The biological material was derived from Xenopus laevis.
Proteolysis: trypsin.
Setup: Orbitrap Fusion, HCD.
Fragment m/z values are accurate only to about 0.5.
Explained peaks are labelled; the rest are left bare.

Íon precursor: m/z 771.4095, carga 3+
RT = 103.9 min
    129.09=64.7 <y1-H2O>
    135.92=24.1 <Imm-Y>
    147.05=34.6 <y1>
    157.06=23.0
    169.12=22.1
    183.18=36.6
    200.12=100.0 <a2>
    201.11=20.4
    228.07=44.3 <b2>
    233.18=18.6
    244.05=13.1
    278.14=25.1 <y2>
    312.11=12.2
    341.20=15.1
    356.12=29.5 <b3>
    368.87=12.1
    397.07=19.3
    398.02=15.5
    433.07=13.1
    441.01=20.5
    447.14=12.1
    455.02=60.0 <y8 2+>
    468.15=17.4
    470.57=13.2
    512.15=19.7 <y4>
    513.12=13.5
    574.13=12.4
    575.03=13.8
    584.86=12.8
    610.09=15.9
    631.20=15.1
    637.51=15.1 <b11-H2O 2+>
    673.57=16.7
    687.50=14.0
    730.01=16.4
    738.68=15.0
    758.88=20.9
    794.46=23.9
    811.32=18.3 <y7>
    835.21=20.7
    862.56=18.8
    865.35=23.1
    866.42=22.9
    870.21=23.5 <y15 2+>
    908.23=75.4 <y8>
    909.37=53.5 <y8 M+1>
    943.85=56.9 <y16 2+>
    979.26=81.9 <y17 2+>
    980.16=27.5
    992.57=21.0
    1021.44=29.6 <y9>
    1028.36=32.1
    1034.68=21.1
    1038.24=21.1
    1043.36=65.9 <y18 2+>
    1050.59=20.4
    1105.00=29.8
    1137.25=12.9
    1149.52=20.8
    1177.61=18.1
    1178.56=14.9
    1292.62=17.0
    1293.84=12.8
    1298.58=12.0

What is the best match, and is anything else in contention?
NLQAFLTRFEALPAIDAYMK
Probability correct: 0.99

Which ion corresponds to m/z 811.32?
What appears at m/z 811.32 is y7, namely the last 7 residues (AIDAYMK), charge 1+.

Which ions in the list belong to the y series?
y1, y2, y4, y7, y8, y9, y15, y16, y17 and y18.

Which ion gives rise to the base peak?
At m/z 200.12 the ion is a2, which denotes the first 2 residues (NL), charge 1+, minus CO.

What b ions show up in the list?
b2 and b3.